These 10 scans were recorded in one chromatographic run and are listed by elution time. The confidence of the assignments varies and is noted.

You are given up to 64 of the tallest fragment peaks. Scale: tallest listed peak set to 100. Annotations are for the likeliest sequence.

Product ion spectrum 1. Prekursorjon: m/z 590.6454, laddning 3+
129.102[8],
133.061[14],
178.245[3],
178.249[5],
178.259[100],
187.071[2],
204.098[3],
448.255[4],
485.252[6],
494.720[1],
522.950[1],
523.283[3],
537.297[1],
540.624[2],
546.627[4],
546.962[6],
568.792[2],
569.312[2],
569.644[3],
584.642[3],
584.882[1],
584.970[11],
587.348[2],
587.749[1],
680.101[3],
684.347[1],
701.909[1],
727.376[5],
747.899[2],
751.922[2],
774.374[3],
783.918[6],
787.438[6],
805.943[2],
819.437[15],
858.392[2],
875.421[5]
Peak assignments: 133.06 [y1+ +N], 204.10 [y2+ +A], 774.37 [y7+], 875.42 [y8+ +T], 747.90 [y13++], 448.26 [b7++], 727.38 [b12++], 783.92 [b13++ +I], 819.44 [b14++ +A], 187.07 [y2-NH3+], 858.39 [y8-NH3+], 569.31 [precursor-CH4SO+++], 584.64 [precursor-H2O+++], 584.97 [precursor-NH3+++], 569.64 [precursor-CH4SO+++ iso1]
Sequence: M[+15.9949]KKYLSKTGREDIAN
Assignment confidence: highly likely, 90%
Other contenders: -
Elemental formula: C75H128N22O25S
Bond coverage: 6 of 14
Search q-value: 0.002

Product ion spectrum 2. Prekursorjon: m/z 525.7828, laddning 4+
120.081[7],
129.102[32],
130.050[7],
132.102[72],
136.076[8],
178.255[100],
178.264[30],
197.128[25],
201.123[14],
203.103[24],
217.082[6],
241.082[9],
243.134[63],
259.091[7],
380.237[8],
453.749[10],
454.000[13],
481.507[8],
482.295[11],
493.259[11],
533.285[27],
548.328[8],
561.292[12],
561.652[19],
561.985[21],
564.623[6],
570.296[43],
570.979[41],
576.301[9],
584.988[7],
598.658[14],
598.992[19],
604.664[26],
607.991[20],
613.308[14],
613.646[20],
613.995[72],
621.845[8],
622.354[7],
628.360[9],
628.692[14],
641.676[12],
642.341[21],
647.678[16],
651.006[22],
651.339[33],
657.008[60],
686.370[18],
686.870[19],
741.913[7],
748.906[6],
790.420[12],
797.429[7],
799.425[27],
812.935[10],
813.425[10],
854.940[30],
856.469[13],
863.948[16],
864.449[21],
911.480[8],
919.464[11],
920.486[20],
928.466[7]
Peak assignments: 132.10 [y1+ +I], 217.08 [b2+ +TD], 642.34 [b10++], 741.91 [b12++ +KA], 799.43 [b13++ +D], 533.29 [b13+++], 570.98 [b14+++ +I], 920.49 [b15++ +E], 614.00 [b15+++], 657.01 [b16+++ +E], 243.13 [y2-H2O+], 928.47 [y8-NH3+], 790.42 [b13-H2O++], 911.48 [b15-H2O++], 120.08 [immonium F]
Sequence: TDKHFREKLQKADIEEI
Assignment confidence: highly likely, 90%
Other contenders: -
Elemental formula: C92H150N26O30
Bond coverage: 7 of 16
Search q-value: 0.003

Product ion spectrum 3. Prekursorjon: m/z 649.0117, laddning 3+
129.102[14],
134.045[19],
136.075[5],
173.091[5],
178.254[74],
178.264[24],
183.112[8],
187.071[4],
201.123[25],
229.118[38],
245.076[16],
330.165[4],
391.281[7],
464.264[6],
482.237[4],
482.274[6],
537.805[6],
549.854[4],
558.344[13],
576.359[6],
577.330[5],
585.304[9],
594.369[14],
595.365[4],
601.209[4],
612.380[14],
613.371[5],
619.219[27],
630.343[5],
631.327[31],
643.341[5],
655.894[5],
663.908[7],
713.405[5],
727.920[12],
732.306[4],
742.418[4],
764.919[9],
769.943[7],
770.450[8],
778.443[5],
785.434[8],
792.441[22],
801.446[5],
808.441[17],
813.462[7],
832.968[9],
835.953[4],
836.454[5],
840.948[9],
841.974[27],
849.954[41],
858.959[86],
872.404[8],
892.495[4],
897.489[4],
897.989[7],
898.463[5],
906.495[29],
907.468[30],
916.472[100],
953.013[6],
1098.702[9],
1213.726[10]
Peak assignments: 134.05 [y1+ +D], 619.22 [y6+], 732.31 [y7+ +L], 764.92 [y14++], 808.44 [y15++ +S], 858.96 [y16++ +T], 916.47 [y17++ +D], 229.12 [b2+ +ID], 330.17 [b3+ +T], 631.33 [b6+ +STI], 1213.73 [b11+], 663.91 [b12++ +L], 769.94 [b14++ +PD], 813.46 [b15++ +S], 841.97 [b16++ +G], 906.50 [b17++ +E], 245.08 [y2-H2O+], 601.21 [y6-H2O+], 849.95 [y16-H2O++], 907.47 [y17-H2O++], 832.97 [b16-H2O++], 897.49 [b17-H2O++], 897.99 [b17-NH3++], 201.12 [a2+], 643.34 [precursor-NH3+++], 187.07 [GE internal], 770.45 [b14++ iso1]
Sequence: IDTSTIVRKKALPDSGED
Assignment confidence: almost certain, 99%
Other contenders: -
Elemental formula: C82H141N23O31
Bond coverage: 11 of 17
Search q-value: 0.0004

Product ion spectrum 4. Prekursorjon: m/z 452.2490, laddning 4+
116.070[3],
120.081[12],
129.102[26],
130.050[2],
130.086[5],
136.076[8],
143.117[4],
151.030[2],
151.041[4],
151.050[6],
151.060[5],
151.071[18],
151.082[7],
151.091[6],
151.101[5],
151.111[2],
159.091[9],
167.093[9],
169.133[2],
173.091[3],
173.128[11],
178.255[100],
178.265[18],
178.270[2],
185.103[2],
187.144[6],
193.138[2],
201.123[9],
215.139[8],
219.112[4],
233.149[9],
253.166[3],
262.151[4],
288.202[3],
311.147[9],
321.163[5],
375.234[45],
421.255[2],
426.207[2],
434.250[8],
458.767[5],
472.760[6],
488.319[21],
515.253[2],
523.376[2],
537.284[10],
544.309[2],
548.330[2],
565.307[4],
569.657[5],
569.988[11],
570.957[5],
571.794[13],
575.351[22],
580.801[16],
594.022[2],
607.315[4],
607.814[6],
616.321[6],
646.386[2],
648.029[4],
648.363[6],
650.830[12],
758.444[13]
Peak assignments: 262.15 [y2+ +RS], 375.23 [y3+ +L], 488.32 [y4+ +L], 575.35 [y5+ +S], 646.39 [y6+ +A], 215.14 [b2+ +IT], 758.44 [b6+], 472.76 [b7++ +W], 537.28 [b8++ +E], 580.80 [b9++ +S], 616.32 [b10++ +A], 571.79 [b9-H2O++], 607.32 [b10-H2O++], 650.83 [b11-H2O++], 187.14 [a2+], 544.31 [HRIH internal], 159.09 [immonium W], 607.81 [b10-H2O++ iso1]
Sequence: ITHRIHWESASLLRS
Assignment confidence: almost certain, 99%
Other contenders: -
Elemental formula: C80H128N26O22
Bond coverage: 9 of 14
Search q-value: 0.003

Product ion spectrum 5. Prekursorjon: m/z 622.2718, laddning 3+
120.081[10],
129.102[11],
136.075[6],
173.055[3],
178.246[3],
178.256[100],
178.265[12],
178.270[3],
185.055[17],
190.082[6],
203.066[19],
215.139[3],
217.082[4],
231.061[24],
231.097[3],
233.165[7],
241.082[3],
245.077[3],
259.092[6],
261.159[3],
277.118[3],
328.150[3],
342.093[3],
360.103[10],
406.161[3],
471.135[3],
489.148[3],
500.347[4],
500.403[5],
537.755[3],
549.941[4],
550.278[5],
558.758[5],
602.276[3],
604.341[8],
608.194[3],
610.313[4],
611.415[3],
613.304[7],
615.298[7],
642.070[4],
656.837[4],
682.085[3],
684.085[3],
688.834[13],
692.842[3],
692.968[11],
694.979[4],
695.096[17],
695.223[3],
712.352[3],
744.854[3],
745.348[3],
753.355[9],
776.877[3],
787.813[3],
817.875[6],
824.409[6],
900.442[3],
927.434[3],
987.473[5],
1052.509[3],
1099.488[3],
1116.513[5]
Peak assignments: 190.08 [y2+ +NG], 900.44 [y8+], 987.47 [y9+ +S], 1116.51 [y10+ +E], 558.76 [y10++], 615.30 [y11++ +I], 688.83 [y12++ +F], 753.36 [y13++ +E], 817.88 [y14++ +E], 231.06 [b2+ +DD], 360.10 [b3+ +E], 489.15 [b4+ +E], 173.06 [y2-NH3+], 1052.51 [y10-CH4SO+], 1099.49 [y10-NH3+], 656.84 [y12-CH4SO++], 342.09 [b3-H2O+], 471.14 [b4-H2O+], 203.07 [a2+], 406.16 [EEF internal], 120.08 [immonium F]
Sequence: DDEEFIESNKM[+15.9949]HAING
Assignment confidence: almost certain, 99%
Other contenders: -
Elemental formula: C77H117N21O31S
Bond coverage: 8 of 15
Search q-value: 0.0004

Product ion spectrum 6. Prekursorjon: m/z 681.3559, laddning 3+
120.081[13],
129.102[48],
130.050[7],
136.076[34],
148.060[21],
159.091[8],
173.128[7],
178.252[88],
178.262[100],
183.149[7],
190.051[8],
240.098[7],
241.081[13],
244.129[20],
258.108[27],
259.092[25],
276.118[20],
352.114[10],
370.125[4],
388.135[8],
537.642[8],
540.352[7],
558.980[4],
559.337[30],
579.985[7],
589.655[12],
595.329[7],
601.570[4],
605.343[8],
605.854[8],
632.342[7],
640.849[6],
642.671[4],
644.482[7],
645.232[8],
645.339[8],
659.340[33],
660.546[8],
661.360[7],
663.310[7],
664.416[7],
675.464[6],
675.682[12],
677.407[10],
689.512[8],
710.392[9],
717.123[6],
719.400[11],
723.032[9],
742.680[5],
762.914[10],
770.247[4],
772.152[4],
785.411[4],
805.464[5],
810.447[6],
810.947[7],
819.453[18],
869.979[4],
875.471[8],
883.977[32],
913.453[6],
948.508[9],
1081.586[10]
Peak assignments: 148.06 [y1+ +E], 276.12 [y2+ +Q], 540.35 [b5+], 677.41 [b6+ +H], 1081.59 [b9+ +FQE], 605.34 [b10++ +K], 719.40 [b12++ +VE], 762.91 [b13++ +S], 819.45 [b14++ +L], 883.98 [b15++ +E], 130.05 [y1-H2O+], 258.11 [y2-H2O+], 259.09 [y2-NH3+], 388.14 [y3-NH3+], 913.45 [y15-NH3++], 710.39 [b12-H2O++], 810.45 [b14-H2O++], 810.95 [b14-NH3++], 875.47 [b15-NH3++], 675.68 [precursor-NH3+++], 120.08 [immonium F]
Sequence: KAVIQHFQEKVESLEQE
Assignment confidence: almost certain, 99%
Other contenders: -
Elemental formula: C90H144N24O30
Bond coverage: 9 of 16
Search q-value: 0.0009

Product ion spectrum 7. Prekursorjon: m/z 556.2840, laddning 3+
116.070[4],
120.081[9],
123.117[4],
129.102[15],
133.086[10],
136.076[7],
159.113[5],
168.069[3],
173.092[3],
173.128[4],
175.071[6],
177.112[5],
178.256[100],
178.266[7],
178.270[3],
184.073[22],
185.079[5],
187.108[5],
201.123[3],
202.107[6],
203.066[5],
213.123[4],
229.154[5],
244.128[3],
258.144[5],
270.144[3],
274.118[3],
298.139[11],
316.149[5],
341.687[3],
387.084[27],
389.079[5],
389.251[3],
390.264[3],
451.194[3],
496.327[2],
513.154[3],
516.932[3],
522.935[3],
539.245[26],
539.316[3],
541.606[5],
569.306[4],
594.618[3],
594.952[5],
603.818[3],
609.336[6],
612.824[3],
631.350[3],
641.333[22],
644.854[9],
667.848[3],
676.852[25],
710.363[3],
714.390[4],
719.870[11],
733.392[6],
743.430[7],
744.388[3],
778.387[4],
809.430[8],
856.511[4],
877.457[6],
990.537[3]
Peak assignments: none
Sequence: not identified

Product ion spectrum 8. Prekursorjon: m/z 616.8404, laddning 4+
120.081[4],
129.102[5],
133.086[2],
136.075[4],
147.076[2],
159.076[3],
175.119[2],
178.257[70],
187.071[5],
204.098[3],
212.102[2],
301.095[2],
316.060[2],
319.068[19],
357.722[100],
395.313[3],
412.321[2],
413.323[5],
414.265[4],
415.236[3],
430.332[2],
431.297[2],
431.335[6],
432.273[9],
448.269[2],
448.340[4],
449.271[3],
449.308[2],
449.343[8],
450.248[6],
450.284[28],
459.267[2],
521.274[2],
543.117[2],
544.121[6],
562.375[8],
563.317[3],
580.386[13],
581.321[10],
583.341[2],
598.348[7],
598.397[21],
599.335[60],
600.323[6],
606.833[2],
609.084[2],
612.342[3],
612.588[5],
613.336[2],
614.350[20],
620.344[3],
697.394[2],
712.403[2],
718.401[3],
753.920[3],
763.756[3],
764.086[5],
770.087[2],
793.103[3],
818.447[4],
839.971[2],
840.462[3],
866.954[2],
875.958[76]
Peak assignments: 175.12 [y1+ +R], 459.27 [y4+ +GNL], 357.72 [y6++ +VR], 415.24 [y7++ +D], 620.34 [y11++], 712.40 [y13++ +LA], 159.08 [b2+ +AS], 521.27 [b9++], 613.34 [b11++ +LA], 718.40 [b13++ +PL], 753.92 [b14++ +A], 818.45 [b15++ +E], 875.96 [b16++ +D], 764.09 [b21+++], 212.10 [b3-H2O+], 866.95 [b16-H2O++], 612.34 [precursor-H2O++++], 612.59 [precursor-NH3++++]
Sequence: ASAEELRQRLAPLAEDVRGNLR
Assignment confidence: highly likely, 90%
Other contenders: -
Elemental formula: C103H178N36O34
Bond coverage: 9 of 21
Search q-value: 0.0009

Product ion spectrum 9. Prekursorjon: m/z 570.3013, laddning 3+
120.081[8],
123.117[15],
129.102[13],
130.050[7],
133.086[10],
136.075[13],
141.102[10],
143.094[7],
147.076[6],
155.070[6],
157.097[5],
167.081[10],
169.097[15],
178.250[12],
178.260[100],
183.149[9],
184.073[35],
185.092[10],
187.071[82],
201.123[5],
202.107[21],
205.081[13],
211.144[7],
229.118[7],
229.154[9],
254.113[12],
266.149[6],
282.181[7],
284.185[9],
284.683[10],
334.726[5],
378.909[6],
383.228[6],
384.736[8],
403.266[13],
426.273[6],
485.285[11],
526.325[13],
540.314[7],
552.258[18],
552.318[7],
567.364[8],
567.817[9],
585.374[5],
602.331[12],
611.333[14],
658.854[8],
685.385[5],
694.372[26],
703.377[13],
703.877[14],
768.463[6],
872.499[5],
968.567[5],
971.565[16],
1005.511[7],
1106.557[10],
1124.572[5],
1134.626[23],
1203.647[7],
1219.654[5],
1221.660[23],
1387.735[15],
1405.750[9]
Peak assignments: 205.08 [y2+ +EG], 169.10 [b2+ +AP], 282.18 [b3+ +I], 383.23 [b4+ +T], 872.50 [b8+], 971.57 [b9+ +V], 1134.63 [b10+ +Y], 567.82 [b10++], 1221.66 [b11+ +S], 611.33 [b11++], 1405.75 [b13+ +PS], 703.38 [b13++], 187.07 [y2-H2O+], 1203.65 [b11-H2O+], 602.33 [b11-H2O++], 1387.74 [b13-H2O+], 694.37 [b13-H2O++], 141.10 [a2+], 136.08 [immonium Y], 703.88 [b13++ iso1]
Sequence: APITGYRIVYSPSVEG
Assignment confidence: almost certain, 99%
Other contenders: -
Elemental formula: C78H121N19O24
Bond coverage: 9 of 15
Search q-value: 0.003

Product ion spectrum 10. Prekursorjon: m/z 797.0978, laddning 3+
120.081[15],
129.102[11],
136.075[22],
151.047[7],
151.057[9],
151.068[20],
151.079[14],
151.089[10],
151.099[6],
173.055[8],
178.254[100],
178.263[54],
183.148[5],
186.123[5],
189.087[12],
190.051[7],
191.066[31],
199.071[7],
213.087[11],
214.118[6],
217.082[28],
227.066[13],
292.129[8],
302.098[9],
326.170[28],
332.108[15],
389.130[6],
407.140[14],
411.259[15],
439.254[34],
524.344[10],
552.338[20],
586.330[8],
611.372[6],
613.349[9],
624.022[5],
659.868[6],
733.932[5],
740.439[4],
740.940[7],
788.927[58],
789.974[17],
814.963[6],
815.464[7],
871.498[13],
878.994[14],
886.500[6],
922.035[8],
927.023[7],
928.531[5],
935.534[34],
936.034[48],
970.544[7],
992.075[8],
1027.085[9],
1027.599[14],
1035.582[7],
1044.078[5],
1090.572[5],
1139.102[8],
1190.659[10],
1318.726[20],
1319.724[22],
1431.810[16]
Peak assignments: 191.07 [y2+ +DG], 407.14 [y4+ +SE], 326.17 [b3+ +IPD], 439.25 [b4+ +L], 552.34 [b5+ +L], 740.44 [b13++], 789.97 [b14++ +V], 871.50 [b15++ +Y], 935.53 [b16++ +Q], 992.08 [b17++ +I], 1035.58 [b18++ +S], 173.06 [y2-H2O+], 302.10 [y3-H2O+], 389.13 [y4-H2O+], 927.02 [b16-NH3++], 1027.09 [b18-NH3++], 183.15 [a2+], 411.26 [a4+], 524.34 [a5+], 332.11 [SED internal], 136.08 [immonium Y], 740.94 [b13++ iso1], 936.03 [b16++ iso1]
Sequence: IPDLLPGRKYIVNVYQISEDG
Assignment confidence: almost certain, 99%
Other contenders: -
Elemental formula: C109H173N27O33
Bond coverage: 10 of 20
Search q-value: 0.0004

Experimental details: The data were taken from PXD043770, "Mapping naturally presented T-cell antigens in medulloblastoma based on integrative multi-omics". The biological material was derived from Homo sapiens. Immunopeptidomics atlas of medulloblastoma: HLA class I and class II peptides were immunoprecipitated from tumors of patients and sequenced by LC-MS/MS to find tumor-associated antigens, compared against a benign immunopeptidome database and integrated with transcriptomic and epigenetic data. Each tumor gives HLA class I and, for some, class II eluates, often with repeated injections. Recorded for this sample: material: brain tumor tissue; clinical group: medulloblastoma; extract: HLA class II immunoprecipitation (Tü39 and L243). Which protease was used? None; the peptides were measured undigested. Instrument: Orbitrap Fusion Lumos (fragmentation by HCD).